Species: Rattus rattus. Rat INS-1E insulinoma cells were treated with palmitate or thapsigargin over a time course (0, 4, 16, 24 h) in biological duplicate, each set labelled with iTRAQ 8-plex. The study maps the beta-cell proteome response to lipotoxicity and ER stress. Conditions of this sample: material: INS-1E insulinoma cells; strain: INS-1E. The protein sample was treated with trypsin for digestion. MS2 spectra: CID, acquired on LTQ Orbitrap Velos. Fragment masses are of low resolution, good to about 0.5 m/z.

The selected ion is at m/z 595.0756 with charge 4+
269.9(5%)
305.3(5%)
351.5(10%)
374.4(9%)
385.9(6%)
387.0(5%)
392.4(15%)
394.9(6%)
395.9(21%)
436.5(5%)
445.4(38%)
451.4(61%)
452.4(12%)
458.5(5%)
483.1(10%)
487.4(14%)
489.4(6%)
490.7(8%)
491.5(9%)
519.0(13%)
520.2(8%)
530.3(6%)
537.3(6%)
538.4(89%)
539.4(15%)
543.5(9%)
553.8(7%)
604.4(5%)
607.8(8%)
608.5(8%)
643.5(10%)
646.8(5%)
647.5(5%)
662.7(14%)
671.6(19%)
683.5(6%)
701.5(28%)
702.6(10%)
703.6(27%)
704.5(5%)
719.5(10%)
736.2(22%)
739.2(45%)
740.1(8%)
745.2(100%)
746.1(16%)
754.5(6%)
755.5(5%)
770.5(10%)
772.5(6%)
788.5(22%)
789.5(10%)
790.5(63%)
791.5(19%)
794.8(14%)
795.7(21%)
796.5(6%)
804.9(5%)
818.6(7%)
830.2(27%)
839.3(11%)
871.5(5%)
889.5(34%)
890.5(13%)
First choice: (+304.21)-SPDDAVFQQIALSYSK(+304.21) - 99%
Mods: an iTRAQ 8-plex tag on the N-terminus and an iTRAQ 8-plex tag on K16
Elemental formula: C93[13C]14H169N25[15N]2O33
Theoretical neutral mass: 2376.2786 Da
Mass error: -2.2 ppm
Bond coverage: 15 of 15
Observed mass: 2376.273 Da
Fragment annotation: y10++ (745.2); y2+ (538.4); b5+ (790.5); y1+ (451.4); b11++ (739.2); b6++ (445.4); b6+ (889.5); y3+ (701.5); b10++ (703.6); y12++ or b13-H2O++ (830.2); y4+ (788.5); b12++ (795.7); y9++ (671.6); b5+ isotope (791.5); b1+ (392.4); y2+ isotope (539.4); y11++ (794.8); b6+ isotope (890.5); y1+ isotope (452.4); b13++ (839.3); b4+ (719.5); y4+ isotope (789.5); y3+ isotope (702.6); y4-H2O+ (770.5); y3++ (351.5); y7++ (543.5); y8++ (607.8); b2+ (489.4); b5-H2O+ (772.5); y4++ (394.9); y3-H2O+ (683.5); b3+ (604.4); b6-H2O+ (871.5); y2++ (269.9)